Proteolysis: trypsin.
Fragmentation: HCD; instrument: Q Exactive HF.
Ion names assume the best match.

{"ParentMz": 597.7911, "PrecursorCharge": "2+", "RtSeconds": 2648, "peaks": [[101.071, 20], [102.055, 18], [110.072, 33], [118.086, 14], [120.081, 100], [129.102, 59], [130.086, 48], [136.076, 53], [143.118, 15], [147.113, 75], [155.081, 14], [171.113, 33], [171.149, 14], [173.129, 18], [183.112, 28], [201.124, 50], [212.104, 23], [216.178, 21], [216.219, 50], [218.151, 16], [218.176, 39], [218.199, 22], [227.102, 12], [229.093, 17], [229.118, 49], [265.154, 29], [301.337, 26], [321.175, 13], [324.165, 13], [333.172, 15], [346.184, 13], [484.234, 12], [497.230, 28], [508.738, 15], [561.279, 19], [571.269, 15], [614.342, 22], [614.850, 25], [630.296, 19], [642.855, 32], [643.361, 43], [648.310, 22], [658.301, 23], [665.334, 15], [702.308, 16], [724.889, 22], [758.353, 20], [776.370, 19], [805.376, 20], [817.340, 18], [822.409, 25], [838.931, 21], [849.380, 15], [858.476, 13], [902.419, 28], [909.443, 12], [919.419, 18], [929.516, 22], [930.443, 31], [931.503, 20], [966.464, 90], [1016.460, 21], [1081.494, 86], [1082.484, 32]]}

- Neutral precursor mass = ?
  The calculation (m/z − 1.00728) × 2 returns 1193.568 Da.

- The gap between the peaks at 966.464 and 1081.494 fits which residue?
  gap=115.030; residue=asparagine (N) with deamidation; residue mass=115.027

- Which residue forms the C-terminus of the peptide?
  V (valine).

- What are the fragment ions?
  118.09: y_1 +V
265.15: y_2 +F
822.41: y_7
909.44: y_8 +S
966.46: y_9 +G
1081.49: y_10 +N[+0.9840]
229.12: b_2 +IN[+0.9840]
201.12: a_2
102.06: Imm-E
120.08: Imm-F

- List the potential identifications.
  IN[+0.9840]GSSNREAFV (0.99)

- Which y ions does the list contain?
  y1, y2, y7, y8, y9 and y10.

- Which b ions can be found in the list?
  b2.

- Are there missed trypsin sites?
  1 missed: after R7.

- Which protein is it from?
  Large neutral amino acids transporter small subunit 4 (Slc43a2, Q8CGA3), residues 558 to 568.